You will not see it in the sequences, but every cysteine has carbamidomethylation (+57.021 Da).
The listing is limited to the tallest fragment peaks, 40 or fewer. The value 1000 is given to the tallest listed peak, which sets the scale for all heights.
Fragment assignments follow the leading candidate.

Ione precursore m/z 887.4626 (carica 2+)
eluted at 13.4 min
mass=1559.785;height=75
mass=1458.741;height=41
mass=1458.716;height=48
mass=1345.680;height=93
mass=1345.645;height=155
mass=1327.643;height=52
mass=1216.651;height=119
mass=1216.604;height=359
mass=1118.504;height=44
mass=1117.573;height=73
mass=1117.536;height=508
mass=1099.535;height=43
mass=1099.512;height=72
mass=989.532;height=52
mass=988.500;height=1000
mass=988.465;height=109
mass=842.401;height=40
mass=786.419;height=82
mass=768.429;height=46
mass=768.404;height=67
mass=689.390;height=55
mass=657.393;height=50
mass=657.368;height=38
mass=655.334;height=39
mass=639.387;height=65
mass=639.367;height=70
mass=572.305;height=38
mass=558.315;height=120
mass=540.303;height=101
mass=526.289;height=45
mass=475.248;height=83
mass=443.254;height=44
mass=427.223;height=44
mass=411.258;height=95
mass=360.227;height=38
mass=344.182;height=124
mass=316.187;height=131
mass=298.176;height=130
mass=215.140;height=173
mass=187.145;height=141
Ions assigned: y3 +NVK (360.227), y4 +D (475.248), y6 +TI (689.390), y9 +PSD (988.500), y10 +E (1117.536), y11 +V (1216.604), y12 +E (1345.645), y13 +L (1458.741), y14 +T (1559.785), b2 +TI (215.140), b3 +T (316.187), b5 +LE (558.315), b6 +V (657.393), b7 +E (786.419), y10-H2O (1099.535), y12-H2O (1327.643), b3-H2O (298.176), b4-H2O (411.258), b5-H2O (540.303), b6-H2O (639.367), b7-H2O (768.404), a2 (187.145), internal TLE (344.182), internal TLEV (443.254)
Putative peptide: TITLEVEPSDTIDNVK, confident
Modified residues: none
Molecular formula: C76H128N18O30
Mass error: +3.5 ppm
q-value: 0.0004

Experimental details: Species of origin: Strongyloides stercoralis. Recorded for this sample: material: infective third-stage larvae (iL3); time: 3 days agar plate culture; extract: RapiGest SF in TEAB lysate, tryptic digest. Peptides were generated by digestion with trypsin. Spectra from TripleTOF 5600.